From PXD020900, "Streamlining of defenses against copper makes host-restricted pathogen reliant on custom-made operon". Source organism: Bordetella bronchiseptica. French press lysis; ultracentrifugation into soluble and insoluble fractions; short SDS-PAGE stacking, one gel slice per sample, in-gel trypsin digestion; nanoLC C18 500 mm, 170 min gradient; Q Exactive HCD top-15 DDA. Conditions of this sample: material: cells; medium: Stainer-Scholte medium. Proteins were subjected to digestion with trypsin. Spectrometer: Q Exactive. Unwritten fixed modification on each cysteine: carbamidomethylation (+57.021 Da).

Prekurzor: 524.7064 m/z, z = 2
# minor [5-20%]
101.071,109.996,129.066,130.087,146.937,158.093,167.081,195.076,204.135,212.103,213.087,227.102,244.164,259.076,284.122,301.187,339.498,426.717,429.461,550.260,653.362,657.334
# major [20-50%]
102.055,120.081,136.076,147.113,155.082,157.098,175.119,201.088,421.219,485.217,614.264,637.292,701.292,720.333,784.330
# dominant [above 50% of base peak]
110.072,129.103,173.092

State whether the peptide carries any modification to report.
Yes. Reportable: oxidation on M3 and oxidation on M7.

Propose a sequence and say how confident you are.
AEM(ox)SEYM(ox)R 0.99

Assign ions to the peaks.
102.055 immonium E, 136.076 immonium Y, 158.093 y1-NH3, 173.092 a2, 175.119 y1, 201.088 b2, 284.122 b3-CH4SO, 421.219 y3-CH4SO, 485.217 y3, 550.260 y4-CH4SO, 614.264 y4, 637.292 y5-CH4SO, 701.292 y5, 784.330 y6-CH4SO

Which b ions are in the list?
b2.